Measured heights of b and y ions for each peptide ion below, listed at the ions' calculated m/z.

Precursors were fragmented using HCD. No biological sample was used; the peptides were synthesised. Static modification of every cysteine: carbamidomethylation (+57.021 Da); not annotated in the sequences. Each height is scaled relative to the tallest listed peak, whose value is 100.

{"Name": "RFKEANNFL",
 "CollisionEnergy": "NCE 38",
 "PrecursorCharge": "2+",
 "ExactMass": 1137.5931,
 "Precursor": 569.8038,
 "masses": [132.102, 279.170, 281.161, 304.177, 316.679, 373.701, 430.722, 432.272, 504.257, 561.314, 632.352, 746.394, 860.437, 1007.506],
 "heights": [17, 43, 6, 70, 16, 49, 41, 34, 13, 49, 50, 93, 100, 4],
 "ann": ["y1", "y2", "b4++", "b2", "b5++", "b6++", "b7++", "b3", "b8++", "b4", "b5", "b6", "b7", "b8"]}

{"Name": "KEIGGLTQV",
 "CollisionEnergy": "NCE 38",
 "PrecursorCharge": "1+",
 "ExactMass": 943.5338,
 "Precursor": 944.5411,
 "masses": [246.145, 258.145, 347.193, 371.229, 428.250, 485.272, 598.356, 699.404],
 "heights": [58, 93, 44, 84, 23, 100, 100, 33],
 "ann": ["y2", "b2", "y3", "b3", "b4", "b5", "b6", "b7"]}

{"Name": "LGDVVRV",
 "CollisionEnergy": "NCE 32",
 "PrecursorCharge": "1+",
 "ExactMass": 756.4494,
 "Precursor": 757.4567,
 "masses": [274.187, 286.140, 373.256, 385.208, 472.324, 484.277, 587.351, 640.378, 644.373],
 "heights": [9, 33, 24, 35, 100, 13, 7, 24, 2],
 "ann": ["y2", "b3", "y3", "b4", "y4", "b5", "y5", "b6", "y6"]}

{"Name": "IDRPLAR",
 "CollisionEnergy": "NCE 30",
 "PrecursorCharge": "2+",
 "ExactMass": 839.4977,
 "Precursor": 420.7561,
 "masses": [175.119, 228.650, 229.118, 298.182, 306.701, 364.214, 385.219, 456.293, 595.356, 666.393],
 "heights": [25, 1, 3, 7, 100, 5, 14, 41, 14, 18],
 "ann": ["y1", "y4++", "b2", "b5++", "y5++", "y6++", "b3", "y4", "b5", "b6"]}

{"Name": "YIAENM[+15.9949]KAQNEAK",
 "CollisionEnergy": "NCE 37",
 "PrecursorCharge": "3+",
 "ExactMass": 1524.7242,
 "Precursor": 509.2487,
 "masses": [147.113, 218.150, 277.155, 347.193, 348.192, 394.717, 461.235, 468.234, 469.226, 477.234, 525.256, 589.294, 589.777, 590.277, 591.277, 625.296, 660.331, 681.838, 788.426, 935.461, 1049.504, 1178.547, 1179.546],
 "heights": [51, 82, 30, 10, 5, 10, 32, 11, 2, 1, 25, 32, 10, 15, 2, 48, 100, 7, 51, 7, 9, 2, 1],
 "ann": ["y1", "y2", "b2", "y3", "b3", "y7++", "y4", "y8++", "b8++", "b4", "y9++", "y5", "y10++", "b10++", "b5", "y11++", "y6", "y12++", "y7", "y8", "y9", "y10", "b10"]}

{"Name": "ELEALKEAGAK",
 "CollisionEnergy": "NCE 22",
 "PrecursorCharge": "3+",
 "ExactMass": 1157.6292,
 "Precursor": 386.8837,
 "masses": [147.113, 173.608, 218.150, 243.134, 275.171, 302.177, 346.208, 358.719, 394.237, 458.759, 475.251, 515.301, 603.346, 716.430],
 "heights": [5, 2, 1, 2, 14, 35, 13, 33, 100, 67, 16, 7, 9, 2],
 "ann": ["y1", "y4++", "y2", "b2", "y3", "y6++", "y4", "y7++", "y8++", "y9++", "y5", "y10++", "y6", "y7"]}

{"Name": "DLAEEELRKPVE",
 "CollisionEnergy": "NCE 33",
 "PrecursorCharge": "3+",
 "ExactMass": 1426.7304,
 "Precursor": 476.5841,
 "masses": [148.060, 229.118, 247.129, 300.155, 344.182, 371.235, 435.756, 472.277, 500.277, 564.798, 591.312, 600.317, 628.378, 741.462, 870.504, 999.547, 1128.589],
 "heights": [9, 22, 2, 5, 13, 5, 6, 5, 22, 28, 4, 100, 7, 11, 11, 16, 1],
 "ann": ["y1", "b2", "y2", "b3", "y3", "y6++", "y7++", "y4", "y8++", "y9++", "b10++", "y10++", "y5", "y6", "y7", "y8", "y9"]}

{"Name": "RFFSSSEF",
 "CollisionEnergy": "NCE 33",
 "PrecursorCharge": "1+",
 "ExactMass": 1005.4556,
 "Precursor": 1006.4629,
 "masses": [304.177, 451.245, 538.277, 625.309, 712.341, 841.384],
 "heights": [16, 13, 9, 14, 14, 100],
 "ann": ["b2", "b3", "b4", "b5", "b6", "b7"]}

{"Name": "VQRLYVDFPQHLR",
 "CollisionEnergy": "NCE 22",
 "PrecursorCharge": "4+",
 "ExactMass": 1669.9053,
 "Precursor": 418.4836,
 "masses": [175.119, 192.621, 213.135, 228.134, 249.163, 288.203, 325.690, 330.695, 337.851, 380.229, 384.235, 392.205, 399.224, 425.262, 437.743, 456.738, 481.933, 497.319, 506.272, 511.277, 524.620, 553.320, 587.804, 644.346, 650.373, 660.383, 797.442, 874.478, 912.469, 1021.547],
 "heights": [3, 2, 2, 3, 4, 5, 41, 9, 3, 3, 4, 1, 47, 15, 5, 35, 25, 8, 33, 4, 100, 8, 8, 1, 28, 21, 3, 3, 3, 2],
 "ann": ["y1", "b3++", "y3++", "b2", "b4++", "y2", "y5++", "b5++", "y8+++", "b6++", "b3", "y9+++", "y6++", "y3", "b7++", "y7++", "y11+++", "b4", "y8++", "b8++", "y12+++", "y4", "y9++", "y10++", "y5", "b5", "y6", "b7", "y7", "b8"]}

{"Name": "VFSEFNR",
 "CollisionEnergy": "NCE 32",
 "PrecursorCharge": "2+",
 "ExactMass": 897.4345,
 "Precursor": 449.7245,
 "masses": [175.119, 247.144, 289.162, 334.176, 436.230, 565.273, 652.305, 799.373],
 "heights": [7, 7, 2, 1, 18, 12, 100, 32],
 "ann": ["y1", "b2", "y2", "b3", "y3", "y4", "y5", "y6"]}

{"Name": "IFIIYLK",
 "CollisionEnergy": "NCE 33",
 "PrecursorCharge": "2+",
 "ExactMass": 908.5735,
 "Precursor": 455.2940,
 "masses": [147.113, 260.197, 261.160, 374.244, 423.260, 536.344, 649.428, 796.497],
 "heights": [37, 45, 71, 31, 69, 49, 100, 65],
 "ann": ["y1", "y2", "b2", "b3", "y3", "y4", "y5", "y6"]}